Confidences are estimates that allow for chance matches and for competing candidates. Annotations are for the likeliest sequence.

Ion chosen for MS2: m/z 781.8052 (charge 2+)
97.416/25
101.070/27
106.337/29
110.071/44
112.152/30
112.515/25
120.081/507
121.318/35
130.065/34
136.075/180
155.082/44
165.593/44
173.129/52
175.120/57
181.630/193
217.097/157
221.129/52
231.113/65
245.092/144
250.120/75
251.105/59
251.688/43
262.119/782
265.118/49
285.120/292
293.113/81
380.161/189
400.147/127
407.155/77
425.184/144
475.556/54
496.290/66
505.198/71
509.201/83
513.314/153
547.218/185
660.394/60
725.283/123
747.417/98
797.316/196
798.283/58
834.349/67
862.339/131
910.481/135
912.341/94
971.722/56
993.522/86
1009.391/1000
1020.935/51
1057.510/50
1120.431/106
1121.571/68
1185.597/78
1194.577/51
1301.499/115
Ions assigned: [(285.120, "y2 +HE"), (400.147, "y3 +D"), (547.218, "y4 +F"), (797.316, "y6 +SY"), (912.341, "y7 +D"), (1009.391, "y8 +P"), (505.198, "y8(2+)"), (1301.499, "y10 +YE"), (262.119, "b2 +FN"), (425.184, "b3 +Y"), (1120.431, "y9-H2O"), (245.092, "b2-NH3"), (251.105, "int. SY"), (265.118, "int. YE-CO"), (293.113, "int. YE"), (407.155, "int. NYE"), (725.283, "int. PDSYFD"), (110.071, "immonium H"), (120.081, "immonium F"), (136.075, "immonium Y")]
Best match: FNYEPDSYFDHE [very strong, 99%]
Mods: none; Elemental formula: C72H87N15O25; Monoisotopic mass: 1561.5998 Da; Precursor mass error: -2.5 ppm; Explained intensity: 63%; Cleavages seen: 8 of 11; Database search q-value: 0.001; Protein: Phosphoribulokinase, chloroplastic (At1g32060, P25697); Protein's organism: Arabidopsis thaliana; Specificity: one end was not made by the enzyme; Order not shown by the fragments: F1-N2, S7-Y8, H11-E12

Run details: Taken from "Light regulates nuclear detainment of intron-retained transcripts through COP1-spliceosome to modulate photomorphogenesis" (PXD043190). The material is from Arabidopsis thaliana. Conditions of this sample: genotype: DCS1 overexpression (YFP tag); treatment: immunoprecipitation bait DCS1 (YFP tag). The digest was prepared with trypsin. The peptide ions were fragmented by HCD; the mass spectrometer was Orbitrap Fusion.